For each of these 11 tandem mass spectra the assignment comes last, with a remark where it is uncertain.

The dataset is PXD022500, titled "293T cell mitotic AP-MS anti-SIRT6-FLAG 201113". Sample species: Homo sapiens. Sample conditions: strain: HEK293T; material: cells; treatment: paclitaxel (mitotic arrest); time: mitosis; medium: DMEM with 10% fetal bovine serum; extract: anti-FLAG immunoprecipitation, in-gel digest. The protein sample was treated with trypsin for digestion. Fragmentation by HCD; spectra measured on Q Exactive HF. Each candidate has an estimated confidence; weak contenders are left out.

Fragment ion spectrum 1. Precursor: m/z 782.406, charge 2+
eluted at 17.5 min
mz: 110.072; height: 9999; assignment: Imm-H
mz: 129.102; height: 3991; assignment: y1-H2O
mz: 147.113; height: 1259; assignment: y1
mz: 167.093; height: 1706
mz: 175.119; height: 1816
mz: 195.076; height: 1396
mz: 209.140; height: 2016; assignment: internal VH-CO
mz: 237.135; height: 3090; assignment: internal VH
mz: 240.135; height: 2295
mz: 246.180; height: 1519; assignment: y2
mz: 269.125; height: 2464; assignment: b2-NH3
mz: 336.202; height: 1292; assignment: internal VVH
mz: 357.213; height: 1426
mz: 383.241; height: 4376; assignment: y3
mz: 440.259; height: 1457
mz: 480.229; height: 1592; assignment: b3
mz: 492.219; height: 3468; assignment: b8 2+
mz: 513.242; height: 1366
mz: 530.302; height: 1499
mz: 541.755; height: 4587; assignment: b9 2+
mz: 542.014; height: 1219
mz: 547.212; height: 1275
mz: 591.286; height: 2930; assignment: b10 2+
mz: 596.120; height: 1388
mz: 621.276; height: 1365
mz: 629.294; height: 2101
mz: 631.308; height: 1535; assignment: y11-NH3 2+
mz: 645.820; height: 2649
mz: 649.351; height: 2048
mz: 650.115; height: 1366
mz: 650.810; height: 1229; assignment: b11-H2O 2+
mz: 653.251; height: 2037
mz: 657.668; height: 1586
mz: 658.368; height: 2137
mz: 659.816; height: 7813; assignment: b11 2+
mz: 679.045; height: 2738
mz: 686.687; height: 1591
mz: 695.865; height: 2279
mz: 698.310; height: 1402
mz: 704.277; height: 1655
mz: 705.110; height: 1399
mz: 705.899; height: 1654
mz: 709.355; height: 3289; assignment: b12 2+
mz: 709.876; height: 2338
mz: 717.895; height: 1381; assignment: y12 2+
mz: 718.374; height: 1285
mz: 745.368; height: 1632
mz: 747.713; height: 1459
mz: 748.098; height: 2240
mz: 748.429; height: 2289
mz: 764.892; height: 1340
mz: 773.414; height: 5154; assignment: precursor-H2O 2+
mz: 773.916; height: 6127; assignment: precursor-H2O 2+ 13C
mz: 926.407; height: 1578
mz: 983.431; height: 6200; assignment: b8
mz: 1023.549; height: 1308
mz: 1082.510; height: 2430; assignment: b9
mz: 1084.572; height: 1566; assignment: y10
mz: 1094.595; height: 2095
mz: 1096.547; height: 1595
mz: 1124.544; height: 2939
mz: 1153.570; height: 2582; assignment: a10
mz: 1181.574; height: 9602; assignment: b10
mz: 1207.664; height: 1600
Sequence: ERH[Carbamidomethyl]PGSFDVVHVK
Confidence: 55%

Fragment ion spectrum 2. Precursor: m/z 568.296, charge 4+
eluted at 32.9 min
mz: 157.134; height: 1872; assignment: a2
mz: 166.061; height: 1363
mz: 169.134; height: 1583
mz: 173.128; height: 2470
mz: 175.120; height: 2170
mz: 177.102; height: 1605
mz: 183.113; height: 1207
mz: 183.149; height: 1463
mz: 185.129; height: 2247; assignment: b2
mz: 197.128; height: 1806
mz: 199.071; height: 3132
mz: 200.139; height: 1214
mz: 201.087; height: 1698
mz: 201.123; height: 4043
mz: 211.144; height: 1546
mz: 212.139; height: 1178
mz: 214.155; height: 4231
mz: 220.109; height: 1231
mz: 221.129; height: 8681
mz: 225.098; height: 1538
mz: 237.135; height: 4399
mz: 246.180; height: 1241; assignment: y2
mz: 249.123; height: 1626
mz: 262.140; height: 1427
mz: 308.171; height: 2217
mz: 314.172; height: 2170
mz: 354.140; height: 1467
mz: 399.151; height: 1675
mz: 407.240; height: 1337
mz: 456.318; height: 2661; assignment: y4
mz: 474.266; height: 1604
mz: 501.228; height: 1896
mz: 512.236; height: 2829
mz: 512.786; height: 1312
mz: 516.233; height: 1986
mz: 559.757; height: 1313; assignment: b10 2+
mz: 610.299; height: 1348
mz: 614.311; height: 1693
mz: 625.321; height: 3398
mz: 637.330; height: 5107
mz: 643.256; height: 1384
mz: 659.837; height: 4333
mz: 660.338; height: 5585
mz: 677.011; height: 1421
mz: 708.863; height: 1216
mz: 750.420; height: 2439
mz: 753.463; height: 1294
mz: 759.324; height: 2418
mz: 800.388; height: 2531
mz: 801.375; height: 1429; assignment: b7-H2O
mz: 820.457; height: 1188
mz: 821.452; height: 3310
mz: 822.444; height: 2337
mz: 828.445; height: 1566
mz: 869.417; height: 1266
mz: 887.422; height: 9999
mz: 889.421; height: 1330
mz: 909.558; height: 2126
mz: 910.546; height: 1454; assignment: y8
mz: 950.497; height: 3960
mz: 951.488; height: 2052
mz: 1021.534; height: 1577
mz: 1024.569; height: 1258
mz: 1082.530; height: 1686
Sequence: AISH[Carbamidomethyl]EHSPSDLEAHFVPLVK
Confidence: 15%
Runners-up: AISHEH[Carbamidomethyl]SPSDLEAHFVPLVK - 10%
Same sequence; the site is what is uncertain.

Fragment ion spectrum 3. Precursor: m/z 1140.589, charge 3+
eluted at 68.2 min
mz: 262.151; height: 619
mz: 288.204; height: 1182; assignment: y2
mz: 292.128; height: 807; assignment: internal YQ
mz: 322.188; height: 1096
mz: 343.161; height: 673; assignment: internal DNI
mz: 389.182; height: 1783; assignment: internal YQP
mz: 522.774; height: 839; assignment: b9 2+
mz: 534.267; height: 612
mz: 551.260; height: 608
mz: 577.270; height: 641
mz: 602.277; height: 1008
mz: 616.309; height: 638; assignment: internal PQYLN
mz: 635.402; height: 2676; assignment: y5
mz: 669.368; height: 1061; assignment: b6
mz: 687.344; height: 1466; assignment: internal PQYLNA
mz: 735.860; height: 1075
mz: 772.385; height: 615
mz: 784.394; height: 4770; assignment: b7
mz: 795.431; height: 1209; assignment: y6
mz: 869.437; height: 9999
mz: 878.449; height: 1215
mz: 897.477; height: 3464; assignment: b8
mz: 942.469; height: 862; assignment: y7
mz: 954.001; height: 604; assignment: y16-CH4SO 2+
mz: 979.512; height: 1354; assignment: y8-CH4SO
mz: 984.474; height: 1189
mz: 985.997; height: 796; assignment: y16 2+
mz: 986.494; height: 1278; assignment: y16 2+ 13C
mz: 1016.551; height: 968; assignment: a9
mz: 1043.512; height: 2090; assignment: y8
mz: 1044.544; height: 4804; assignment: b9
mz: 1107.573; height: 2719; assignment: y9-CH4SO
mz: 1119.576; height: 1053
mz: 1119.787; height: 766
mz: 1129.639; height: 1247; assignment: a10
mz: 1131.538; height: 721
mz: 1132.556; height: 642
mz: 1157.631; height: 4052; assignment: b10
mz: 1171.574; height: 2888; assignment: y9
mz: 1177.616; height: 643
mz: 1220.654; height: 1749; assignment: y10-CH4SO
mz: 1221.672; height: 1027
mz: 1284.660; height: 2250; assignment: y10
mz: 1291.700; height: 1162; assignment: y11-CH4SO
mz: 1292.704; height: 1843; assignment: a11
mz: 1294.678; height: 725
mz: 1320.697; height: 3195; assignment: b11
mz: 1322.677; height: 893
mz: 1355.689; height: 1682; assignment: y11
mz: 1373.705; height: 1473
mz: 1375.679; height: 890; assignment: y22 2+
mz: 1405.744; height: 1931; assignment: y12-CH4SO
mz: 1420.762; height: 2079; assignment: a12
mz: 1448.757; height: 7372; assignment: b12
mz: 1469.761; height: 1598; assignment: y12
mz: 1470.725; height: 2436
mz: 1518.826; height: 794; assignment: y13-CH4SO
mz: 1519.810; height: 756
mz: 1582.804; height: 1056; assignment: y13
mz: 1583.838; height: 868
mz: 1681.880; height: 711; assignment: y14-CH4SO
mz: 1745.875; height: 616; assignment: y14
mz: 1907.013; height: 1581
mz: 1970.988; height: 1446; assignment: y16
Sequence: GRDNIIDLFLYQPQYLNAIQTM[Oxidation]C[Carbamidomethyl]PHILR with an M+1 precursor
Confidence: 98%
Mods: oxidation on M22 and carbamidomethylation on C23
Calculated mass: 3417.7326 Da
Backbone bonds with an ion: 18 of 27
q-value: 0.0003

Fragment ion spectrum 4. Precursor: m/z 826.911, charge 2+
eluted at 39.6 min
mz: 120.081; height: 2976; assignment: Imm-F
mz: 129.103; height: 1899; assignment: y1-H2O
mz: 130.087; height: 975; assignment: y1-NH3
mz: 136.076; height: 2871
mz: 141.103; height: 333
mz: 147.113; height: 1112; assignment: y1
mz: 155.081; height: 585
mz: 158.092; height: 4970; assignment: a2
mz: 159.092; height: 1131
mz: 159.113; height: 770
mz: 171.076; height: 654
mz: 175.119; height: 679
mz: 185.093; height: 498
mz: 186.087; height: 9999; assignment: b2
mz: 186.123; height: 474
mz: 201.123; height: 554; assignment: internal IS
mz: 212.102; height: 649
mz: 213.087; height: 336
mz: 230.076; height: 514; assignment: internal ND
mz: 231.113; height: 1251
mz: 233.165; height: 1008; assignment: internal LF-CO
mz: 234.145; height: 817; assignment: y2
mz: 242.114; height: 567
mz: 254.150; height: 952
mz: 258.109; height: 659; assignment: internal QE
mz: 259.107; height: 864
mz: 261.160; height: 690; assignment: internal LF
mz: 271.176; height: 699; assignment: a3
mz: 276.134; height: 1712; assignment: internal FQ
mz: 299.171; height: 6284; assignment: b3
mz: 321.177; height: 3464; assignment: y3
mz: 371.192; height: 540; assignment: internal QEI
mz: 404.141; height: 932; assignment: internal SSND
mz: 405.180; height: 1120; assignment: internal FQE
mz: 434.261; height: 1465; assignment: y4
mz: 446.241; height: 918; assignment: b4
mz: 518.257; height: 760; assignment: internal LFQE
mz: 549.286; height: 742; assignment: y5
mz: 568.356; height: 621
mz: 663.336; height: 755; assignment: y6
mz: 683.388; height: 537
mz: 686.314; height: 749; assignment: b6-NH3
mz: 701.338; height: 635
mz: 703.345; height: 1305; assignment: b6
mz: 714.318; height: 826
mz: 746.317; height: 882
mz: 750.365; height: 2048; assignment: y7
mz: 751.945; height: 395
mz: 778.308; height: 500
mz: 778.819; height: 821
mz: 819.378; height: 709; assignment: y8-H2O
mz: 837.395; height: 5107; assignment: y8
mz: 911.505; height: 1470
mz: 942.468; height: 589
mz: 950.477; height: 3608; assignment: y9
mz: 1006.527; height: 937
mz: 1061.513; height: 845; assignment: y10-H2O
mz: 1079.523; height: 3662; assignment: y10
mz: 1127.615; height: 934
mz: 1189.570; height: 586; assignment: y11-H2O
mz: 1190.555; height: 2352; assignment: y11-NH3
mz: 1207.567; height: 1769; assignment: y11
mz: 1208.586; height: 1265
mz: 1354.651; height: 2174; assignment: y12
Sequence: [Carbamidomethyl]-GALFQEISSNDISSK
Confidence: 70%

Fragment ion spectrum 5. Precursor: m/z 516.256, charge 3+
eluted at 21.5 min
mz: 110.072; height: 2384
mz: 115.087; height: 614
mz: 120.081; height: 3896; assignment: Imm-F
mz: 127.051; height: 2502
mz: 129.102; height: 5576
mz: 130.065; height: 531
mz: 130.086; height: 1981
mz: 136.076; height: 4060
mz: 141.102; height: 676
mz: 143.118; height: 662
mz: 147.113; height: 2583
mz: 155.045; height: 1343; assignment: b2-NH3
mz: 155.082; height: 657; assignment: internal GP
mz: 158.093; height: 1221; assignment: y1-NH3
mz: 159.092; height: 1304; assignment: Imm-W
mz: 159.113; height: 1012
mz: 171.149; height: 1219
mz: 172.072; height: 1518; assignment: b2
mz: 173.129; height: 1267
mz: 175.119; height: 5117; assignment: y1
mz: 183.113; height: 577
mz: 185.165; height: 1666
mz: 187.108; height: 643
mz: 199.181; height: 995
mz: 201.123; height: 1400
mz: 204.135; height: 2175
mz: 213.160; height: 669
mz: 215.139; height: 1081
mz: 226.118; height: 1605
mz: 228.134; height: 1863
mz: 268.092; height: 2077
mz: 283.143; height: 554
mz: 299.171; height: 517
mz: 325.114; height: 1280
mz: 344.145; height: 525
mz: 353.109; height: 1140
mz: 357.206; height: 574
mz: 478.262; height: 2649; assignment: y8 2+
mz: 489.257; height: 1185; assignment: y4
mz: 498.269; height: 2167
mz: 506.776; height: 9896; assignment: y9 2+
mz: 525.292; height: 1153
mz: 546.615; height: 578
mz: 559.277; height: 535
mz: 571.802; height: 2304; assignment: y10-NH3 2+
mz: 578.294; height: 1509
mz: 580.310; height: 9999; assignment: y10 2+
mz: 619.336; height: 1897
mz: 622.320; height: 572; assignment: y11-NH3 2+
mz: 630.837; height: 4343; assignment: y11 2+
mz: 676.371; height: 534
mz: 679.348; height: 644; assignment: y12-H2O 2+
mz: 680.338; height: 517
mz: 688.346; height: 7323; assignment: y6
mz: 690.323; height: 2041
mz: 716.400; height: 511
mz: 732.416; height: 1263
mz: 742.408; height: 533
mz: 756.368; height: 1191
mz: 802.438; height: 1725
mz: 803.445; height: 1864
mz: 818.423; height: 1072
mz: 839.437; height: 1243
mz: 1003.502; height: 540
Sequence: GNDTFGPR[Methyl]AQGWAR
Confidence: 50%

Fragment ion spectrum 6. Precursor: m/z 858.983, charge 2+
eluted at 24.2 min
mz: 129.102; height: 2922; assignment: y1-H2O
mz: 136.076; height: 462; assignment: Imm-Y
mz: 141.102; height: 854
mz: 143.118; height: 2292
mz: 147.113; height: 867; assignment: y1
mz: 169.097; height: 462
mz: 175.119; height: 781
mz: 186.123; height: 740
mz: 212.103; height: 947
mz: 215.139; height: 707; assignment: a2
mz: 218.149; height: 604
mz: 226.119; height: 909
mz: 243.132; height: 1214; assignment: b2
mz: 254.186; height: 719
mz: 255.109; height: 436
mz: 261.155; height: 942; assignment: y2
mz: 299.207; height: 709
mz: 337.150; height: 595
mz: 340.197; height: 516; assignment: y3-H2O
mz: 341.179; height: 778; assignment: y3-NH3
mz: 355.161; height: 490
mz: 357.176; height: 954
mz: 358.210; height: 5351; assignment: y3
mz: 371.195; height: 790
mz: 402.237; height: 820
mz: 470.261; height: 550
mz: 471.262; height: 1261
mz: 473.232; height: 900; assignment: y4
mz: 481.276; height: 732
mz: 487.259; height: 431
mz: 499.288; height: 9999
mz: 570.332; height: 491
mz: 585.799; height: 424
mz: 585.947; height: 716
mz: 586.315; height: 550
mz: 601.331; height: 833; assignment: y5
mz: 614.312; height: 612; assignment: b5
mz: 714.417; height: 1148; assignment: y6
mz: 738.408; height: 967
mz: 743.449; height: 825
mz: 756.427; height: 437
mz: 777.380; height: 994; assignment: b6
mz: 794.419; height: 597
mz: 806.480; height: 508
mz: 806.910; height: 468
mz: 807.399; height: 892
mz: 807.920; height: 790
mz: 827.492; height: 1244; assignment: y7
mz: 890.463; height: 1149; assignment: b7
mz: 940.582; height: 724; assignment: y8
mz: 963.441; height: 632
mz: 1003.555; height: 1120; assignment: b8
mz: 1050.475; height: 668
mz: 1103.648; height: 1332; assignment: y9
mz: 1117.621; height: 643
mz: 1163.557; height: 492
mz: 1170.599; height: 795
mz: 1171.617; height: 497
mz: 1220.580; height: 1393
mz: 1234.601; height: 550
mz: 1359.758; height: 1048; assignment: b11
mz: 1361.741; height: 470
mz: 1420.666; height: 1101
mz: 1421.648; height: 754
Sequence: LEEGK[Carbamidomethyl]YLILKDPNK
Confidence: 50%
Runners-up: LEE[Carbamidomethyl]GKYLILKDPNK - 20%; [Carbamidomethyl]-LEEGKYLILKDPNK - 5%
Same sequence; the site is what is uncertain.

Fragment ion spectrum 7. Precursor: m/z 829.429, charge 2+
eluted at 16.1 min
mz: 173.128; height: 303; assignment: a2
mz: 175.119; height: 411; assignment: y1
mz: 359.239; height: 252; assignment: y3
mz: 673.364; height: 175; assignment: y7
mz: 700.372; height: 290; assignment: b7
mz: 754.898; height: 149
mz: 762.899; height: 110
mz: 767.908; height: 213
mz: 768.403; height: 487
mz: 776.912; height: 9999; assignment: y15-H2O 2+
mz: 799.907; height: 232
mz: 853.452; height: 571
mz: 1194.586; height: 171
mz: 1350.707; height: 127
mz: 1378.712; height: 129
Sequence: SIGTANRPM[Carbamidomethyl]GAGEALR
Confidence: 20%
Runners-up: SIGTANRPMGAGE[Carbamidomethyl]ALR - 10%; [Carbamidomethyl]-SIGTANRPMGAGEALR - 5%
Same sequence; the site is what is uncertain.

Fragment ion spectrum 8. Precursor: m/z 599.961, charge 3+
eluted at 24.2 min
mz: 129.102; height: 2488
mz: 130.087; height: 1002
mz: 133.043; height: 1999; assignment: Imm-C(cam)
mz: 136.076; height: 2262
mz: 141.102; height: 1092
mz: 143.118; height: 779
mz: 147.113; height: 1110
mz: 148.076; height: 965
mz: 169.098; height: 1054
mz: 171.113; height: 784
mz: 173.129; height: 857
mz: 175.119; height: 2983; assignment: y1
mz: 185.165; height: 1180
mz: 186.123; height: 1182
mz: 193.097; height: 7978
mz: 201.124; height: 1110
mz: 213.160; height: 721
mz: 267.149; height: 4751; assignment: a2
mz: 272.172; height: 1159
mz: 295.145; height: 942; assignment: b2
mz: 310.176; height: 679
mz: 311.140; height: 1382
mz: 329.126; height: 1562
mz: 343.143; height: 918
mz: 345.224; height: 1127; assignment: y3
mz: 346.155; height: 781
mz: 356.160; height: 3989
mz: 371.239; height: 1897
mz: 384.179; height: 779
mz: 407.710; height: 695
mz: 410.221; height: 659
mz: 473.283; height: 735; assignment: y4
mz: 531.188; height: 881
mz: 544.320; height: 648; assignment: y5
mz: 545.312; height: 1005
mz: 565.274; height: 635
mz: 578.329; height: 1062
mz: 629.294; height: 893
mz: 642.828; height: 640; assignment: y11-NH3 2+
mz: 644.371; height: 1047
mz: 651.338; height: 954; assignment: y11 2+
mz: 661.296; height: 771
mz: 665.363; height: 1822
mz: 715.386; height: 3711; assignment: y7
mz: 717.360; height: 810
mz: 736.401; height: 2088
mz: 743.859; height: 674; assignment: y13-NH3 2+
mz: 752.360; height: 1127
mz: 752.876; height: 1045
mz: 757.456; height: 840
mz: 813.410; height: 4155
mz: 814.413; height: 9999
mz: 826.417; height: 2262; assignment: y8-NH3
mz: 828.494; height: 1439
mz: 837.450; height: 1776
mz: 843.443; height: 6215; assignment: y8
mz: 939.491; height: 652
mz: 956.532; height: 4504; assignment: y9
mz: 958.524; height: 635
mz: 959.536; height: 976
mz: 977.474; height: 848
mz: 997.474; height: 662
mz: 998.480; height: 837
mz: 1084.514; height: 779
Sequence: FFSDC[Carbamidomethyl]K[Carbamidomethyl]IQNGAQGIR
Confidence: 85%
Runners-up: FFSD[Carbamidomethyl]C[Carbamidomethyl]KIQNGAQGIR - 5%
Same sequence; the site is what is uncertain.
Mods: carbamidomethylation on C5 and carbamidomethylation on K6
Calculated mass: 1796.8628 Da
Backbone bonds with an ion: 9 of 14
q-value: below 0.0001

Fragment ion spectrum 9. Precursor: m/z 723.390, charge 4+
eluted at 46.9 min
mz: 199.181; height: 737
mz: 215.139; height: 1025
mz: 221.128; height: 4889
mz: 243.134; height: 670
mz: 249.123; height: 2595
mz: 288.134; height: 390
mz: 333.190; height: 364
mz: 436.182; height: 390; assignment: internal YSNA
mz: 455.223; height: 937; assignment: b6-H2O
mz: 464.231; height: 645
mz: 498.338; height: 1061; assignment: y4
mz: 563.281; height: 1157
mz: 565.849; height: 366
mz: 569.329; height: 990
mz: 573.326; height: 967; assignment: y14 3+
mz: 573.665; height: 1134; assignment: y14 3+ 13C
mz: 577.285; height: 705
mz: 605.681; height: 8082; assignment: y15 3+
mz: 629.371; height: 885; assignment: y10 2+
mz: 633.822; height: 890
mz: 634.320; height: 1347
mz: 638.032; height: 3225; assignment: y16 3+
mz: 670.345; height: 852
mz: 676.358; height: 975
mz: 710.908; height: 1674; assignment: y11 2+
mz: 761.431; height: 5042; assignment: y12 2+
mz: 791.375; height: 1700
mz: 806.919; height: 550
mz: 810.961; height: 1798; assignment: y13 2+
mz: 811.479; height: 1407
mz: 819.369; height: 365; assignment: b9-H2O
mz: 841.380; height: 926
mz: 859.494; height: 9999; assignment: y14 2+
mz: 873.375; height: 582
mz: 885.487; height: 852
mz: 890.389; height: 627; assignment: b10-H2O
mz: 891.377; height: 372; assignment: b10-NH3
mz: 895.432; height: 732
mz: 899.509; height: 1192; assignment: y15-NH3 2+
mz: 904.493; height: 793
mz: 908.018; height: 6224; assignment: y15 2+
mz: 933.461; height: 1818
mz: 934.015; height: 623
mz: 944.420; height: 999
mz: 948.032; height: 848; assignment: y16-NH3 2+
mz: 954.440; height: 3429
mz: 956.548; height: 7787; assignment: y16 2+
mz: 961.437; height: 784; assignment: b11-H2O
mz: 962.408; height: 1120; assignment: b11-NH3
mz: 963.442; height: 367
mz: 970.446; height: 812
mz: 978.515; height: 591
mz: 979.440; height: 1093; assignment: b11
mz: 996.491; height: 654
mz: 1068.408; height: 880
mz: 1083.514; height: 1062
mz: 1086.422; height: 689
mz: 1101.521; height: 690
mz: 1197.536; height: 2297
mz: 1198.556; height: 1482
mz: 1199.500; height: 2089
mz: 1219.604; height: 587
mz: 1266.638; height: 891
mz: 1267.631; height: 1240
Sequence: GSGTGIYSNAAPPPVTYQGNLYR[Dimethyl]PLLR
Confidence: 35%

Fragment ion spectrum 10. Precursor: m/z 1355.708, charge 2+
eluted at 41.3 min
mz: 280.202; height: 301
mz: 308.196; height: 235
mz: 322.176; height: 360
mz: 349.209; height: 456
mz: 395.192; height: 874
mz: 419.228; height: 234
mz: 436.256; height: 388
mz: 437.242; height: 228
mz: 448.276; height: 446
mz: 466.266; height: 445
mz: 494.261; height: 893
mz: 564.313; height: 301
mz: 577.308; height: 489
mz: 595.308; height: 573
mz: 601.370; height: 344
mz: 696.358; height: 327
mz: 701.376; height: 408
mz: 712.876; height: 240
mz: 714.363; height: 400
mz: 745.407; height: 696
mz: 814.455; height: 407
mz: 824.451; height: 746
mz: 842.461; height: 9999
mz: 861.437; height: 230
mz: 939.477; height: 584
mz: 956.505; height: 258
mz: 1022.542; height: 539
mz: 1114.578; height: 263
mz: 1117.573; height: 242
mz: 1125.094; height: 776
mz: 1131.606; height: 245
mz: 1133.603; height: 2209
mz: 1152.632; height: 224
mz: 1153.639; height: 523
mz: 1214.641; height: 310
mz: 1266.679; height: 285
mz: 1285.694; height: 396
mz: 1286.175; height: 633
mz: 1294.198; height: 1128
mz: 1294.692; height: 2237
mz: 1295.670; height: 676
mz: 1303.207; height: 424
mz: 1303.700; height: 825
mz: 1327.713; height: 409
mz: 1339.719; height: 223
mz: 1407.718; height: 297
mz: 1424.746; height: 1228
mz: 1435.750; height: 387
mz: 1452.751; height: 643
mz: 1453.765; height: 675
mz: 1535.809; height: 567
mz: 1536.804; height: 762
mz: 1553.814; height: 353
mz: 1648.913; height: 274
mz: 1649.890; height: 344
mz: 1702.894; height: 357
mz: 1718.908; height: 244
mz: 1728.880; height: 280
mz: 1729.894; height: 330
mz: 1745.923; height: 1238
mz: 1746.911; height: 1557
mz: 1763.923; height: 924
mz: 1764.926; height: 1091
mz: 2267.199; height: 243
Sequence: unknown

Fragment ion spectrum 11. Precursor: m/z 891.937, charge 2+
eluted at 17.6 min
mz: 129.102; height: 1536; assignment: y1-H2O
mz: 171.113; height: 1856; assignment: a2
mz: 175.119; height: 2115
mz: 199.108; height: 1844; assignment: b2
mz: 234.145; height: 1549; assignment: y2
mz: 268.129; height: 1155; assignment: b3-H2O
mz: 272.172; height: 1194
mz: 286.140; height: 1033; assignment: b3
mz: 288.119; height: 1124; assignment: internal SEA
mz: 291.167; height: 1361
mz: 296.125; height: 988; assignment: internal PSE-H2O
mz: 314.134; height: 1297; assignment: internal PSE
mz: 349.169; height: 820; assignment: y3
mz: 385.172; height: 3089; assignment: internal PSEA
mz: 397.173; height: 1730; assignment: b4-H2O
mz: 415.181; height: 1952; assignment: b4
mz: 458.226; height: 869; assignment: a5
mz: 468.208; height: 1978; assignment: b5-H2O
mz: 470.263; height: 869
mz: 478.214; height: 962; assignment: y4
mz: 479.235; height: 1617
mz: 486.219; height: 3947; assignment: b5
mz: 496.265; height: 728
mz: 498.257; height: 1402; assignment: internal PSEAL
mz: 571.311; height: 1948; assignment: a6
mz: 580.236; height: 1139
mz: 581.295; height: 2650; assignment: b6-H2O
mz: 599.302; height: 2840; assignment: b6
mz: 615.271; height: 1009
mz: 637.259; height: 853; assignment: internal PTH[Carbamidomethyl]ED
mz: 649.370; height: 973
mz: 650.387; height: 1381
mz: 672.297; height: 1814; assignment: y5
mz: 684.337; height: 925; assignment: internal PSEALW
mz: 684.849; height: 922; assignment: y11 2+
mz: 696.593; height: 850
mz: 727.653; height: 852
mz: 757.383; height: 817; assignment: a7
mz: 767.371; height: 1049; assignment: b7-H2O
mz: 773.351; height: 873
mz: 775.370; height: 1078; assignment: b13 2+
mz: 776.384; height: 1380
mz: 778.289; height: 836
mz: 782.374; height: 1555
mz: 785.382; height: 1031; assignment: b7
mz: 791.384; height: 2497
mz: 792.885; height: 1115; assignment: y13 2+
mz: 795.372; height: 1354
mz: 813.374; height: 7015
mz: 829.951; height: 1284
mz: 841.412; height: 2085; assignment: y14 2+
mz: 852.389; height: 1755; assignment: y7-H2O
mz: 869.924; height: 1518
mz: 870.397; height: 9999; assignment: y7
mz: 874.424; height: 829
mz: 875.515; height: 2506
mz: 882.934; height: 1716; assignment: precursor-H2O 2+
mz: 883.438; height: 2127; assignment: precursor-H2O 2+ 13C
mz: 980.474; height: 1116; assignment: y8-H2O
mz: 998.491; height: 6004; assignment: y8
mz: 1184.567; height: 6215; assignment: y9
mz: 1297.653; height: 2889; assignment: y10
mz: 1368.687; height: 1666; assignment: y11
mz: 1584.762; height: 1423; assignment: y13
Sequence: TPSEALWKPTH[Carbamidomethyl]EDSK
Confidence: 60%
Runners-up: TPSEALWK[Carbamidomethyl]PTHEDSK - 10%
Same sequence; the site is what is uncertain.